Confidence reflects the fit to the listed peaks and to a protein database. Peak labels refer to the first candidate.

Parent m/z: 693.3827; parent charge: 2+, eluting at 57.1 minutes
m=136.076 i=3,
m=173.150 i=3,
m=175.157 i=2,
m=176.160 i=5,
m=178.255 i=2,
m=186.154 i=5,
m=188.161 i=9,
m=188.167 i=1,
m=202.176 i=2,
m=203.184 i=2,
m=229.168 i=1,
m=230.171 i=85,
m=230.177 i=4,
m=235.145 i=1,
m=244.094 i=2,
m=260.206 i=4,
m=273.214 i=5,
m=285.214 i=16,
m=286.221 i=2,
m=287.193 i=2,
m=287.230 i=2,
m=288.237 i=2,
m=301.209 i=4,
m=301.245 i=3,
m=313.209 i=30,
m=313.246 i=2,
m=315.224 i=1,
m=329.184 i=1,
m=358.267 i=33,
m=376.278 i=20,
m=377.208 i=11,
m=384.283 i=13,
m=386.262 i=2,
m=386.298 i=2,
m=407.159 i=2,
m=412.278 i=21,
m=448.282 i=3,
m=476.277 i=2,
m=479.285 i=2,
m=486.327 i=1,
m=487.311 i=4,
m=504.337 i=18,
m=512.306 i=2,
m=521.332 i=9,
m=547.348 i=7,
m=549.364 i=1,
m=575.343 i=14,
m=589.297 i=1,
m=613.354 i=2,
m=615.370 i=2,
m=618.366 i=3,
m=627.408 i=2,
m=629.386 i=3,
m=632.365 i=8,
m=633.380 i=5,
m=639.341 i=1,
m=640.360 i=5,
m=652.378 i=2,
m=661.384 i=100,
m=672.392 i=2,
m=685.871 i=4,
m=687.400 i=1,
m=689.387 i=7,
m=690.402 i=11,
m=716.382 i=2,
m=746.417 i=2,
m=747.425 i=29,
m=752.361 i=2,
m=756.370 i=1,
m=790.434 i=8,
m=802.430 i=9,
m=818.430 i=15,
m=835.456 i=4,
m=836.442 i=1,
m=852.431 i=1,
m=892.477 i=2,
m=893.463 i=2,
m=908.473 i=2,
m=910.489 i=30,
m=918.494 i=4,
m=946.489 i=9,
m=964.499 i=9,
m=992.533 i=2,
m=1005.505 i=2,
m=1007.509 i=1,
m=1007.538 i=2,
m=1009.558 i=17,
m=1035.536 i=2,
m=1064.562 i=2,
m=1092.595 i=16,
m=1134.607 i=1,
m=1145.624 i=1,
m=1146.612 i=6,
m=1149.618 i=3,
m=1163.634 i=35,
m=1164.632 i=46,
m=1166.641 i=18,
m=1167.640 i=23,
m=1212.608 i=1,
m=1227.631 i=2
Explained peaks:
376.278,y1
504.337,y2
633.380,y3
690.402,y4
747.425,y5
910.489,y6
1009.558,y7
377.208,b1
476.277,b2
639.341,b3
358.267,y1-H2O
486.327,y2-H2O
487.311,y2-NH3
615.370,y3-H2O
672.392,y4-H2O
892.477,y6-H2O
893.463,y6-NH3
992.533,y7-NH3
412.278,b2-CH4SO
575.343,b3-CH4SO
632.365,b4-CH4SO
689.387,b5-CH4SO
818.430,b6-CH4SO
946.489,b7-CH4SO
448.282,a2
661.384,precursor-CH4SO++
136.076,imm Y
230.171,cleaved tag
Hits:
* (tmt)-M(ox)VYGGEQK(tmt): secure, 99%
Calculated monoisotopic mass: 1384.7426 Da; Intensity explained: 55%; Bond coverage: 7 of 7; Source protein: Amidohydrolase (Dhaf_1389, B8G2C7); Organism: Desulfitobacterium hafniense; Precursor neutral mass: 1384.751 Da; Residues the ladder does not order: none

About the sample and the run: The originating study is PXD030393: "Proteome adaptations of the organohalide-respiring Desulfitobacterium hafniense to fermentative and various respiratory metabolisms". The specimen is from Desulfitobacterium hafniense DCB-2. Conditions of this sample: strain: DCB-2; material: cells; extract: OFF-Gel peptide fraction; fraction: 07. The enzyme used for digestion was trypsin. Instrument and fragmentation method: Orbitrap Fusion Lumos, HCD.